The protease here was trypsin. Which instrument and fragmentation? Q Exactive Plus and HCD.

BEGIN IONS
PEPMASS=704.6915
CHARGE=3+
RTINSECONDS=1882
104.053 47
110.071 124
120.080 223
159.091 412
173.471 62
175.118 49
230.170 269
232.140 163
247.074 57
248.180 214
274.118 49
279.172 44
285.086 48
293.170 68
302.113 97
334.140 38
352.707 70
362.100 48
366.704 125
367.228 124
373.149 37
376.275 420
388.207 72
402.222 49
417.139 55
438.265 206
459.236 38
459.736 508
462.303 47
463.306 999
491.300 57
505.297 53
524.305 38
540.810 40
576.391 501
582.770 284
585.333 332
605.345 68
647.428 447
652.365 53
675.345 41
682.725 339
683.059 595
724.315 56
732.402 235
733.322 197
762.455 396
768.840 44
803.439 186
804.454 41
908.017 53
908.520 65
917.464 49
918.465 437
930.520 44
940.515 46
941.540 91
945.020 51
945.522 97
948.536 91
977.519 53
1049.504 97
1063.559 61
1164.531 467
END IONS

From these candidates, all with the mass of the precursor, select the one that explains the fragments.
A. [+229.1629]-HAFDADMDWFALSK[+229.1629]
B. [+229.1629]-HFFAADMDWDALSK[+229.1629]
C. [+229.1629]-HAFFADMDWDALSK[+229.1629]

The answer is [+229.1629]-HAFFADMDWDALSK[+229.1629], option C.

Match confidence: very high
Explained peaks: 463.306 y2, 459.736 b6 2+, 576.391 y3, 1164.531 b8, 647.428 y4, 918.465 b6, 376.275 y1, 159.091 imm W, 762.455 y5, 585.333 b3, 582.770 b8 2+, 230.170 whole tag, 732.402 b4, 120.080 imm F, 438.265 b2, 733.322 b10 2+, 803.439 b5, 366.704 b4 2+, 367.228 b1, 110.071 imm H, 1049.504 b7, 302.113 int DW, 948.536 y6, 293.170 b3 2+, 1063.559 y7, 247.074 int DM, 724.315 b10-H2O 2+, 417.139 int DWD, 274.118 int DW-CO, 402.222 b5 2+, 362.100 int DMD, 104.053 imm M, 768.840 b11 2+, 930.520 y6-H2O, 334.140 int FAD, 373.149 int WDA